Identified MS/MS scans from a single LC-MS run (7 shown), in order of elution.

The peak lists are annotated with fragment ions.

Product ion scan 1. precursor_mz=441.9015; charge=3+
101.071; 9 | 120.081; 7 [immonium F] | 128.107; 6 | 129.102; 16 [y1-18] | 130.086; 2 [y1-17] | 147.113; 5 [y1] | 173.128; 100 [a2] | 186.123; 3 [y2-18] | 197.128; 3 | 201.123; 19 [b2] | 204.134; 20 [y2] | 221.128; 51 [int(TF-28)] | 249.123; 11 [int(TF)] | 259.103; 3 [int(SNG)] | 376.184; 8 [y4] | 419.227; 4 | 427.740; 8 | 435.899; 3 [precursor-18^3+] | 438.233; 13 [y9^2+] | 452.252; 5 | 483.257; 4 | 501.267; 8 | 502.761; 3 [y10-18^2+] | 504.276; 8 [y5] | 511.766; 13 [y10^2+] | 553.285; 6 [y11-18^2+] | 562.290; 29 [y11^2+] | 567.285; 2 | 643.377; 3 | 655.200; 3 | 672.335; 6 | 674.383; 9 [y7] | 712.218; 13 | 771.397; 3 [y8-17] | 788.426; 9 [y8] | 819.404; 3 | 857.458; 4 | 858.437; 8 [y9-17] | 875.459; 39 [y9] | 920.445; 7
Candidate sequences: {"TVTFSNGLKGDGK": 0.99}
Theoretical neutral mass: 1322.6830 Da; Share of listed intensity explained: 82%; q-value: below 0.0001; Species: Akkermansia muciniphila

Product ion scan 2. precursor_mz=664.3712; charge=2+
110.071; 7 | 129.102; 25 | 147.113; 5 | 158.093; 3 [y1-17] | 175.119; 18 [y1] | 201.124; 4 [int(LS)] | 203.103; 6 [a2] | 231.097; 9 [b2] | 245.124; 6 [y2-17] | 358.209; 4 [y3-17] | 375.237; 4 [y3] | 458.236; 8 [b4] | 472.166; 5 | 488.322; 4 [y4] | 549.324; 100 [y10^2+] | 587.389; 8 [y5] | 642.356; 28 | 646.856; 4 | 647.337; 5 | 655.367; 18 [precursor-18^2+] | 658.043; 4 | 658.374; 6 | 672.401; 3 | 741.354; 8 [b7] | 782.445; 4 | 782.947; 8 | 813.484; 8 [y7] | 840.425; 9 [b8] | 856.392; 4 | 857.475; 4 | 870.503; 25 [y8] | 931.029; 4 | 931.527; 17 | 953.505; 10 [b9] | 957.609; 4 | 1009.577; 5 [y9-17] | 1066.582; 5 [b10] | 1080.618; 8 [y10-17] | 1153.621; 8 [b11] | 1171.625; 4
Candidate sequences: {"TEARGPEVILSR": 0.99}
Theoretical neutral mass: 1326.7256 Da; Share of listed intensity explained: 66%; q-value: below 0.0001; Species: Akkermansia muciniphila

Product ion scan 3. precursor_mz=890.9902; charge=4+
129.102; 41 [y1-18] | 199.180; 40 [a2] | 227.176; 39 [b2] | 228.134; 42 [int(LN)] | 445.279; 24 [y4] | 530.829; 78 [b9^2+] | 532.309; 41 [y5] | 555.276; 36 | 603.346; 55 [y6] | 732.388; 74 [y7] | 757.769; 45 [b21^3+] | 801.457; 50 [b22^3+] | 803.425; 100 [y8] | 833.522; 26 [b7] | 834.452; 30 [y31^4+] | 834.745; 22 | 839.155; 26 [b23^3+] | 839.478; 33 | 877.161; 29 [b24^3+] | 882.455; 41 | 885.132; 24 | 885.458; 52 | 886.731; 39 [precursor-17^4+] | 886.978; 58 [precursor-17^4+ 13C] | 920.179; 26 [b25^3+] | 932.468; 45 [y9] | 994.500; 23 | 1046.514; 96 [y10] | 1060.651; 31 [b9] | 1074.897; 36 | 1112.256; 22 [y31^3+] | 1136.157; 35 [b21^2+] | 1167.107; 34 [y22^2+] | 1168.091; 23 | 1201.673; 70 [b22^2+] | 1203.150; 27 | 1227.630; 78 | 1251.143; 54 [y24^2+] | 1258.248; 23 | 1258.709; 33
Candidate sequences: {"LLLKLDHLNPAGSMKDRIALAMINEAEASGQLK": 0.90}
Theoretical neutral mass: 3559.9218 Da; Share of listed intensity explained: 74%; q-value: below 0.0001; Species: Akkermansia muciniphila

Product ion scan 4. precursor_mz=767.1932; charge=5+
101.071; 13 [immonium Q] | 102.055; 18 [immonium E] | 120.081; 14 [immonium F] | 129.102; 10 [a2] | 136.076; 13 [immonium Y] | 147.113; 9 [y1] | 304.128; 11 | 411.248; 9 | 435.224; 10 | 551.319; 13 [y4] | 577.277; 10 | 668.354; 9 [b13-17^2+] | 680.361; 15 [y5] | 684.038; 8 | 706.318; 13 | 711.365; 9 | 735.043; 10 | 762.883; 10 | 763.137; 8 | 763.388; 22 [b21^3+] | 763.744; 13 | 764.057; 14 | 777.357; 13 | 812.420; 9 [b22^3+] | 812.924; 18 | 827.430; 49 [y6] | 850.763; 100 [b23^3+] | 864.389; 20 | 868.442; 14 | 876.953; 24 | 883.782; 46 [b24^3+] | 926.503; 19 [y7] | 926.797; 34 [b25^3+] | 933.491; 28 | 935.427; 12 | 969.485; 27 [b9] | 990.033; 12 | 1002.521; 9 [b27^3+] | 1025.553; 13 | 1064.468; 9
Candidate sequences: {"VGALRDEVEAAIKERHPEATDFDVEQVFEYIQK": 0.90}
Theoretical neutral mass: 3830.9115 Da; Share of listed intensity explained: 60%; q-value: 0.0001; Species: Akkermansia muciniphila

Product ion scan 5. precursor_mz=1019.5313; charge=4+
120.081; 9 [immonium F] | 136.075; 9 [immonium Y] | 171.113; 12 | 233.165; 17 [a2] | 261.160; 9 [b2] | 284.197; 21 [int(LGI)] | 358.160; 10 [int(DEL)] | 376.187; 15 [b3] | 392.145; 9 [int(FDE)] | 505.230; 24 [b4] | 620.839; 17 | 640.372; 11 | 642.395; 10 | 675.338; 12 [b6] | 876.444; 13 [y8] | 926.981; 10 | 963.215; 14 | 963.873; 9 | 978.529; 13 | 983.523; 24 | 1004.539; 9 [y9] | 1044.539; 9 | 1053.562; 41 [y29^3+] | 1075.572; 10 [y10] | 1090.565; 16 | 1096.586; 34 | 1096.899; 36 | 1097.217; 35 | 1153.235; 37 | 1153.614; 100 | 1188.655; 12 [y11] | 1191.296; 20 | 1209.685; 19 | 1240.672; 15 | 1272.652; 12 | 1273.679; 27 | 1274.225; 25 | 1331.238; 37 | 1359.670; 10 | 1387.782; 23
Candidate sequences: {"LFDELGIEPEIYHLNEAHGLAAAFHVLAKTGSVEEVR": 0.90}
Theoretical neutral mass: 4074.0851 Da; Share of listed intensity explained: 28%; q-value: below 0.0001; Species: Akkermansia muciniphila

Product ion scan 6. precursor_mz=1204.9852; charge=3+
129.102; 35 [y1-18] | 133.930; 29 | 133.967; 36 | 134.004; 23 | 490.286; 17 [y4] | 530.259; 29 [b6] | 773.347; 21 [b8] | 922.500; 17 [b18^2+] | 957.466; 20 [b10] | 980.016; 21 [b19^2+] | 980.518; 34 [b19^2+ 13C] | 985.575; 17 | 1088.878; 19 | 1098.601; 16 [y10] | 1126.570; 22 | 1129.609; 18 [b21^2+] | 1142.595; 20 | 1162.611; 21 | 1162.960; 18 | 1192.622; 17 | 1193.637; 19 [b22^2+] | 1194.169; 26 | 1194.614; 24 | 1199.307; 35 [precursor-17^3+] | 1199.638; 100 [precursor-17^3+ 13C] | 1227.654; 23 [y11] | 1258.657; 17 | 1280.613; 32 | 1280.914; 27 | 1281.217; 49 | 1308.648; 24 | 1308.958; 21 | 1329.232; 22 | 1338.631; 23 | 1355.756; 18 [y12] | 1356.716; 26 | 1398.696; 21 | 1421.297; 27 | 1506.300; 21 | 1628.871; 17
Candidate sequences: {"KAASGDQDALSQLAFIKVDWLKENPANVIETLK": 0.90}
Theoretical neutral mass: 3611.9199 Da; Share of listed intensity explained: 41%; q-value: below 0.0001; Species: Akkermansia muciniphila

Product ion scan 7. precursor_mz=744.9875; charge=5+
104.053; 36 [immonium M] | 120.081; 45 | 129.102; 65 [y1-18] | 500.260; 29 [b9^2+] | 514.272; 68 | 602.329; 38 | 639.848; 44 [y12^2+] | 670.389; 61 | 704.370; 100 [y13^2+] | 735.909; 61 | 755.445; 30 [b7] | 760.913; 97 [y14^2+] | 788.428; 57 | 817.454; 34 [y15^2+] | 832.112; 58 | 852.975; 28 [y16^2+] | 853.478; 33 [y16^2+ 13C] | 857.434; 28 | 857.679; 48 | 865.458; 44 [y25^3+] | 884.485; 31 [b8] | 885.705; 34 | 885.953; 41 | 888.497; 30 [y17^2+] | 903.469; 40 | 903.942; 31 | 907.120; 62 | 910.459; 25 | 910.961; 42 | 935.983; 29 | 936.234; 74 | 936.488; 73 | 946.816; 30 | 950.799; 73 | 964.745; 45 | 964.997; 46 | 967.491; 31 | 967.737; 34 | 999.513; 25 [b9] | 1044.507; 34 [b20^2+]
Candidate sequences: {"LGVRESLEDQTMNMAKAAAALIEANIRHASGEPVK": 0.90}
Theoretical neutral mass: 3719.9087 Da; Share of listed intensity explained: 36%; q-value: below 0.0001; Species: Akkermansia muciniphila

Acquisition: The analysed material came from Akkermansia muciniphila ATCC BAA-835. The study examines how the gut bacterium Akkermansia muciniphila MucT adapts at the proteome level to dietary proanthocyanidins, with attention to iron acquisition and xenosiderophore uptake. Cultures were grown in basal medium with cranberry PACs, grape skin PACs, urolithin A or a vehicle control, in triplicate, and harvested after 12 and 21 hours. Recorded for this sample: strain: MucT (ATCC BAA-835); material: cells; medium: basal medium; treatment: vehicle control; time: 12 h. Digestion was done with trypsin. Recorded with HCD fragmentation (instrument: Orbitrap Exploris 480).